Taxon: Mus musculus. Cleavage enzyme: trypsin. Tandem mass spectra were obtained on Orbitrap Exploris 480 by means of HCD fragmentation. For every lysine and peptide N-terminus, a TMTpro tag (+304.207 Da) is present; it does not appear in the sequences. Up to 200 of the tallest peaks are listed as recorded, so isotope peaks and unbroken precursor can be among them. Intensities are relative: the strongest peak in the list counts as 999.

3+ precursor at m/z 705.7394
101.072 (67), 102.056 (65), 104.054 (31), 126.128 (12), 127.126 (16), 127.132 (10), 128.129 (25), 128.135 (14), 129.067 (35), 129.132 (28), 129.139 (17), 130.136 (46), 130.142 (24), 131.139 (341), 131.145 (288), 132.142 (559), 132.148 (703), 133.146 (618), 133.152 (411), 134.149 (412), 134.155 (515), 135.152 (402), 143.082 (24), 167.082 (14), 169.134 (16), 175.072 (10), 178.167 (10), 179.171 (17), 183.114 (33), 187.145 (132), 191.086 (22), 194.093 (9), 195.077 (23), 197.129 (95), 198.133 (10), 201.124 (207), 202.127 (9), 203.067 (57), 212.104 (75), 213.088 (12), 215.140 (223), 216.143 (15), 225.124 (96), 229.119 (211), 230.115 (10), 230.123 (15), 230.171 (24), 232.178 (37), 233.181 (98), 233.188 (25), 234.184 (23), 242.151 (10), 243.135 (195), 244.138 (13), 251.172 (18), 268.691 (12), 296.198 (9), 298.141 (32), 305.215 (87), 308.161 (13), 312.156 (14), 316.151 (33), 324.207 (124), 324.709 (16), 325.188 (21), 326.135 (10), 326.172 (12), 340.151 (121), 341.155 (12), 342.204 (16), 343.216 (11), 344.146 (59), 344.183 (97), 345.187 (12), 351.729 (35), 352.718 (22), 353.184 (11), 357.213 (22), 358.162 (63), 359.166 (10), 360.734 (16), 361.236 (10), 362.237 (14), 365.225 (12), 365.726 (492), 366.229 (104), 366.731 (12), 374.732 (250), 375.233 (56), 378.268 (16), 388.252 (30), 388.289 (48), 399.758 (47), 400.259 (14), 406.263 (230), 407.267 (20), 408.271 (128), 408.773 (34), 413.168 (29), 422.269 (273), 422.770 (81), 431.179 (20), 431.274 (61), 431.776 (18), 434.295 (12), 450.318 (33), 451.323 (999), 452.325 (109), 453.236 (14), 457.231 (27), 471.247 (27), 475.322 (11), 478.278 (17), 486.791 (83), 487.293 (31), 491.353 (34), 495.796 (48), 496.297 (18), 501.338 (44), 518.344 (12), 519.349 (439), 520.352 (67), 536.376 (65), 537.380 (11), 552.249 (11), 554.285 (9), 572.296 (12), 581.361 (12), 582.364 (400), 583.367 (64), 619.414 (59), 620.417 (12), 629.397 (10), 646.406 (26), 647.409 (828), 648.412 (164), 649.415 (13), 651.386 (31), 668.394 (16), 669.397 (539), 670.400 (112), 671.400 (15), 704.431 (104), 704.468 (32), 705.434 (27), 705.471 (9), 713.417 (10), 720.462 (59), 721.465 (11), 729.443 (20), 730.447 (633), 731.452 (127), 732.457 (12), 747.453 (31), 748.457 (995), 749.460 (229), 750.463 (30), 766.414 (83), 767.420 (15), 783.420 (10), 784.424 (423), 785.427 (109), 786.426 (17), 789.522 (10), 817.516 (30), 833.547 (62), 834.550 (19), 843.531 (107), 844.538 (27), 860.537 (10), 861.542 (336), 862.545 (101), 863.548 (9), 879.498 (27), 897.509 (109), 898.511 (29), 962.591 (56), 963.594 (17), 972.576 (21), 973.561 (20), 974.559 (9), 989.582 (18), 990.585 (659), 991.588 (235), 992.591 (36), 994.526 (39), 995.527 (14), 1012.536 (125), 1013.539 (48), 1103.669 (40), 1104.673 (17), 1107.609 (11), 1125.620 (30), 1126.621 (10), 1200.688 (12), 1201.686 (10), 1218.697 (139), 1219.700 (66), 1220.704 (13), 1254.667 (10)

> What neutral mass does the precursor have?
With 1.00728 as the proton mass, (m/z − 1.00728) × 3 = 2114.196 Da.

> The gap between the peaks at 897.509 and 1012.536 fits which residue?
The gap is 115.027, which matches aspartate (D), residue mass 115.027.

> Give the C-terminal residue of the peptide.
Lysine (K).

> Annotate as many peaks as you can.
451.323 is y1 +K, 582.364 is y2 +M, 669.397 is y3 +S, 784.424 is y4 +D, 897.509 is y5 +L, 1012.536 is y6 +D, 1125.620 is y7 +I, 1254.667 is y8 +E, 406.263 is b1 +T, 519.349 is b2 +L, 647.409 is b3 +Q, 748.457 is b4 +T, 861.542 is b5 +L, 990.585 is b6 +E, 1103.669 is b7 +I, 1218.697 is b8 +D, 434.295 is y1-NH3, 651.386 is y3-H2O, 766.414 is y4-H2O, 879.498 is y5-H2O, 994.526 is y6-H2O, 1107.609 is y7-H2O, 501.338 is b2-H2O, 629.397 is b3-H2O, 730.447 is b4-H2O, 843.531 is b5-H2O, 972.576 is b6-H2O, 973.561 is b6-NH3, 1200.688 is b8-H2O, 378.268 is a1, 491.353 is a2, 619.414 is a3, 720.462 is a4, 833.547 is a5, 962.591 is a6, 175.072 is internal-DS-CO, 187.145 is internal-TL-CO, 197.129 is internal-TL-H2O, 201.124 is internal-ID-CO, 203.067 is internal-DS, 212.104 is internal-QT-H2O, 215.140 is internal-TL, 225.124 is internal-LE-H2O, 229.119 is internal-ID, 230.115 is internal-QT, 242.151 is internal-LQ, 243.135 is internal-LE, 298.141 is internal-LDS-H2O, 316.151 is internal-LDS, 326.172 is internal-TLE-H2O, 340.151 is internal-EID-H2O, 342.204 is internal-IDL, 344.146 is internal-DLD, 344.183 is internal-TLE, 358.162 is internal-EID, 431.179 is internal-DLDS, 457.231 is internal-IDLD, 471.247 is internal-LEID, 101.072 is immonium Q, 102.056 is immonium E, 104.054 is immonium M, 305.215 is cleaved tag, 126.128 is reporter, 127.126 is reporter, 127.132 is reporter, 128.129 is reporter, 128.135 is reporter, 129.132 is reporter, 129.139 is reporter, 130.136 is reporter, 130.142 is reporter, 131.139 is reporter, 131.145 is reporter, 132.142 is reporter, 132.148 is reporter, 133.146 is reporter, 133.152 is reporter, 134.149 is reporter, 134.155 is reporter, 135.152 is reporter, 198.133 is internal-TL-H2O iso1, 202.127 is internal-ID-CO iso1, 216.143 is internal-TL iso1, 230.123 is internal-ID iso1, 244.138 is internal-LE iso1, 341.155 is internal-EID-H2O iso1, 345.187 is internal-TLE iso1, 359.166 is internal-EID iso1, 407.267 is b1 iso1, 452.325 is y1 iso1, 520.352 is b2 iso1, 583.367 is y2 iso1, 620.417 is a3 iso1, 648.412 is b3 iso1, 649.415 is b3 iso2, 670.400 is y3 iso1, 671.400 is y3 iso2, 721.465 is a4 iso1, 731.452 is b4-H2O iso1, 732.457 is b4-H2O iso2, 749.460 is b4 iso1, 750.463 is b4 iso2, 767.420 is y4-H2O iso1, 785.427 is y4 iso1, 786.426 is y4 iso2, 834.550 is a5 iso1, 844.538 is b5-H2O iso1, 862.545 is b5 iso1, 863.548 is b5 iso2, 898.511 is y5 iso1, 963.594 is a6 iso1, 974.559 is b6-NH3 iso1, 991.588 is b6 iso1, 992.591 is b6 iso2, 995.527 is y6-H2O iso1, 1013.539 is y6 iso1, 1104.673 is b7 iso1, 1126.621 is y7 iso1, 1201.686 is b8-H2O iso1, 1219.700 is b8 iso1, 1220.704 is b8 iso2

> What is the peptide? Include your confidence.
TLQTLEIDLDSMK
Probability correct: 99%

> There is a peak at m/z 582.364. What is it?
The ion y2 gives the peak at m/z 582.364; it corresponds to the last 2 residues (MK), charge 1+.

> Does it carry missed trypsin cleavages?
No site was missed.

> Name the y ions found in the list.
y1, y2, y3, y4, y5, y6, y7 and y8.

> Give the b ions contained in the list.
b1, b2, b3, b4, b5, b6, b7 and b8.